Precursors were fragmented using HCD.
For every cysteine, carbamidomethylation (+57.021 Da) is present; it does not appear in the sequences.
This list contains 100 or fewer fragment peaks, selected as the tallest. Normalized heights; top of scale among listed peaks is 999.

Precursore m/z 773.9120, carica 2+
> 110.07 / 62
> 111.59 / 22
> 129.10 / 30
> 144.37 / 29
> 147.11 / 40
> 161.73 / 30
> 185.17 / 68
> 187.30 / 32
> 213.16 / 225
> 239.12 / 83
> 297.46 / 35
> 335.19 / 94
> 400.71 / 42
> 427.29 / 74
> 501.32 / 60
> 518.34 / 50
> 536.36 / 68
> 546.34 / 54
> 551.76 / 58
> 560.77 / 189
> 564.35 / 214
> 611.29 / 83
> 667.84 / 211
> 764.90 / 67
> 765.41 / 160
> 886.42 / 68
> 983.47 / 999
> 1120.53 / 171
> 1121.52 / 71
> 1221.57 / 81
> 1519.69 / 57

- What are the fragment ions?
  y1 +K at 147.11 | y3 +ST at 335.19 | y8 at 886.42 | y9 +P at 983.47 | y10 +H at 1120.53 | y10++ at 560.77 | y11 +T at 1221.57 | y11++ at 611.29 | y12++ +L at 667.84 | b2 +VL at 213.16 | b4 +LT at 427.29 | b5 +H at 564.35 | y1-H2O at 129.10 | y10-H2O++ at 551.76 | b5-H2O at 546.34 | a2 at 185.17 | a5 at 536.36 | precursor-H2O++ at 764.90 | internal-TH at 239.12 | Imm-H at 110.07

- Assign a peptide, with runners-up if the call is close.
  1. VLLTHPSFTSESTK (confidence 0.99)

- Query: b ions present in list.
  b2, b4 and b5.